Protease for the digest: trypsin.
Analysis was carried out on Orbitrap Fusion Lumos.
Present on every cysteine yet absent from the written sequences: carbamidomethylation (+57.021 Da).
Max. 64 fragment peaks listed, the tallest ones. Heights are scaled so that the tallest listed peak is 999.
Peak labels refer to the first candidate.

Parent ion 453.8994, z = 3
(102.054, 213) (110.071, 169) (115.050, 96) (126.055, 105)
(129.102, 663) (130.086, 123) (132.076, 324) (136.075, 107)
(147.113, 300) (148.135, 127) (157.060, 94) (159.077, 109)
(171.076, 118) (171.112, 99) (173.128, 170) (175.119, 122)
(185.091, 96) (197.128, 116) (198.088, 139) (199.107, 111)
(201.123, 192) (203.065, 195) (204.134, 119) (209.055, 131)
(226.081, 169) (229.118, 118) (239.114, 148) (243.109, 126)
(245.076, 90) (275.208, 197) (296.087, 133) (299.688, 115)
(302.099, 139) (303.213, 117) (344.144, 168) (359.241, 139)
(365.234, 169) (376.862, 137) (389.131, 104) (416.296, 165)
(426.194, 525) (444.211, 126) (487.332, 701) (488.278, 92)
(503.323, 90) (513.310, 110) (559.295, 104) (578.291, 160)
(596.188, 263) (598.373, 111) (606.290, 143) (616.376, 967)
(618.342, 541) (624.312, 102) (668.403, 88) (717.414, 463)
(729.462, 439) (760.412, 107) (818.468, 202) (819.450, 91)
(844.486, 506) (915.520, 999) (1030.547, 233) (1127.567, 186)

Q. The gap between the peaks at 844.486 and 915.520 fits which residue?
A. The spacing of 71.034 matches alanine (A), whose residue mass is 71.037.

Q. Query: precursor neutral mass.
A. 1358.676 Da, from (m/z − 1.00728) × 3.

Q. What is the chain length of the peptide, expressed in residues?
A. Its length is 12 residues.

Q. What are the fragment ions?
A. 147.113 y1+ +K; 303.213 y2+ +R; 416.296 y3+ +L; 487.332 y4+ +A; 616.376 y5+ +E; 729.462 y6+ +L; 365.234 y6++; 844.486 y7+ +D; 915.520 y8+ +A; 1030.547 y9+ +D; 559.295 y10++ +S; 243.109 b2+ +NQ; 129.102 y1-H2O+; 130.086 y1-NH3+; 598.373 y5-H2O+; 299.688 y5-H2O++; 226.081 b2-NH3+; 302.099 int(DAD); 389.131 int(SDAD); 102.054 imm. E

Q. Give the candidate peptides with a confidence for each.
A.
#1 NQSDADLEALRK [99%]